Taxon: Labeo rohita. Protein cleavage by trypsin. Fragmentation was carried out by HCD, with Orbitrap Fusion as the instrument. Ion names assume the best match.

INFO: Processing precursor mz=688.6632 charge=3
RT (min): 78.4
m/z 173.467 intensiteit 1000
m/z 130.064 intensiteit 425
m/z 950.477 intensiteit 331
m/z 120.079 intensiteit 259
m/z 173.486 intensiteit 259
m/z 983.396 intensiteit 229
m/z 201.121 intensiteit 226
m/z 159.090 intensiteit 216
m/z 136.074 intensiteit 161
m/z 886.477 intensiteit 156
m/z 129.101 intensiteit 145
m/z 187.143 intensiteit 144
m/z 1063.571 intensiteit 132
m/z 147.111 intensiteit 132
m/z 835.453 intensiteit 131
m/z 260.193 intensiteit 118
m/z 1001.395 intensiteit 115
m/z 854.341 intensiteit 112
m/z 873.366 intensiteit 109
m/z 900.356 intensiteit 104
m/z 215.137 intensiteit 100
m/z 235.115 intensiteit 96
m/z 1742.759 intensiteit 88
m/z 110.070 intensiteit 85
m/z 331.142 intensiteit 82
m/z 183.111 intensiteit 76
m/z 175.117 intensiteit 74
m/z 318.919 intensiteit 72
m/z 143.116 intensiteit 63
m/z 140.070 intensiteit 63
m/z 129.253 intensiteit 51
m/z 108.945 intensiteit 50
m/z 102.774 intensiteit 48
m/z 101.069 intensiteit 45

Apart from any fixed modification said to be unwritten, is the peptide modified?
Affirmative: oxidation on M14.

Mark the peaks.
y1 (147.111), y2 (260.193), y3²⁺ (187.143), y7 (835.453), y8 (950.477), y9 (1063.571), b2 (235.115), b7 (900.356), b8 (1001.395), y1-H2O (129.101), y8-CH4SO (886.477), b8-H2O (983.396), H immonium (110.070), Y immonium (136.074), W immonium (159.090)

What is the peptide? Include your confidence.
* HPNYDSWTIDSDIM[+15.9949]LIK: 0.99

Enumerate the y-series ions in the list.
y1, y2, y3, y7, y8 and y9.

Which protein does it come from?
trypsin (ROHU_005031, A0A498LRA4), residues 93 to 109.